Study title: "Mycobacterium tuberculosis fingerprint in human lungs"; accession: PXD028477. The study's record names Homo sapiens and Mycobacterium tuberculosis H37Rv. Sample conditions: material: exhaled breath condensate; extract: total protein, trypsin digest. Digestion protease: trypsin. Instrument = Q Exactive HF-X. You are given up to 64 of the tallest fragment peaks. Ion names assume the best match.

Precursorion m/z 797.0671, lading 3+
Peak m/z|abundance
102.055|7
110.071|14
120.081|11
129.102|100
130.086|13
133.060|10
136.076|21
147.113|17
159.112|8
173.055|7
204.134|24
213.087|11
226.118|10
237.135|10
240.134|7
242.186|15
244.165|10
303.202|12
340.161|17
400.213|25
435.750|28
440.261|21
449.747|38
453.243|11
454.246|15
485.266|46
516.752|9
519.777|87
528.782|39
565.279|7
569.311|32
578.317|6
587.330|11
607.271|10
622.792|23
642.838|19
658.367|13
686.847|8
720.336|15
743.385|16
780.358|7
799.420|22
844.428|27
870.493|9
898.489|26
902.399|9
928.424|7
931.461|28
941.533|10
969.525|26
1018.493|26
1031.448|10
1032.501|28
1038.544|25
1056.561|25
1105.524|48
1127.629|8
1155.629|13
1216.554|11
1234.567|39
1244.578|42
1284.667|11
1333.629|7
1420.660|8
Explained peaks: y1 +K = 147.113 | y2 +G = 204.134 | y3 +V = 303.202 | y4 +H = 440.261 | y5 +F = 587.330 | y6 +A = 658.367 | y8 +GE = 844.428 | y9 +S = 931.461 | y10 +S = 1018.493 | y11 +S = 1105.524 | y12 +E = 1234.567 | y13 +V = 1333.629 | y14 +S = 1420.660 | b7 = 799.420 | b7^2 = 400.213 | b8 +V = 898.489 | b8^2 = 449.747 | b9 +A = 969.525 | b9^2 = 485.266 | b10 +S = 1056.561 | b10^2 = 528.782 | b11 +V = 1155.629 | b11^2 = 578.317 | b12 +E = 1284.667 | b12^2 = 642.838 | y1-H2O = 129.102 | y1-NH3 = 130.086 | y12-H2O = 1216.554 | b10-H2O = 1038.544 | b10-H2O^2 = 519.777 | b11-H2O^2 = 569.311 | a8 = 870.493 | a9 = 941.533 | a11 = 1127.629 | int(HV) = 237.135 | imm. E = 102.055 | imm. H = 110.071 | imm. F = 120.081
Putative peptide: LRHTFSGVASVESSSGEAFHVGK
Estimated probability: 0.99
Alternative assignments: none
Modified residues: none | Molecular formula: C104H161N31O34 | Monoisotopic mass: 2388.1822 Da | Precursor error: -1.2 ppm | Bonds covered: 15 of 22 | Protein match: Alpha-2-HS-glycoprotein (AHSG, P12763) | Residues: 311-333 | Taxon: Bos taurus | Observed mass: 2388.179 Da | Termini: one end was not made by the enzyme | Residues whose order the peaks leave open: L1-G7, G16-E17